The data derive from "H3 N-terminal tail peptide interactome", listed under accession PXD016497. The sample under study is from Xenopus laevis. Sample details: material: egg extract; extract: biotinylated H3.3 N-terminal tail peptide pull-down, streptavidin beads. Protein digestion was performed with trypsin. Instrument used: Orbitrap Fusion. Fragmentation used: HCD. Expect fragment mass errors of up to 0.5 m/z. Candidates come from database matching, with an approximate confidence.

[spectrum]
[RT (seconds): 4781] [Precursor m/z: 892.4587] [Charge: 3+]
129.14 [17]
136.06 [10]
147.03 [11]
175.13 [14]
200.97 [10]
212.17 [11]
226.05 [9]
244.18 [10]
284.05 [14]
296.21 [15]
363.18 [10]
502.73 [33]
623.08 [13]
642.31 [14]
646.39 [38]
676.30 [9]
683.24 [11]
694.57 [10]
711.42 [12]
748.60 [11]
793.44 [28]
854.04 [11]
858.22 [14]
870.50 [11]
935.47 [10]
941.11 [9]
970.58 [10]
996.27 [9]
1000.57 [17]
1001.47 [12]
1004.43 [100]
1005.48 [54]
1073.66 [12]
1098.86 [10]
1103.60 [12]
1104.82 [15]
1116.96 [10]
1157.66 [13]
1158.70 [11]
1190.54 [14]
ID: VTITNFPADKAIDVSVPNFPADESK (confidence 0.90)
Formula: C120H187N29O40
Calculated monoisotopic mass: 2674.3490 Da
Intensity explained: 54%
Backbone bonds with an ion: 8 of 24
Residues whose order the peaks leave open: V1-F6, P7-V14, P17-N18, P20-D22, E23-S24
Assignments:
  147.03 y1
  363.18 y3
  646.39 y6
  793.44 y7
  1004.43 y9
  502.73 y9²⁺
  1103.60 y10
  1190.54 y11
  1000.57 y19²⁺
  676.30 b6
  129.14 y1-H2O
  296.21 b3-H2O
  1005.48 y9 isotope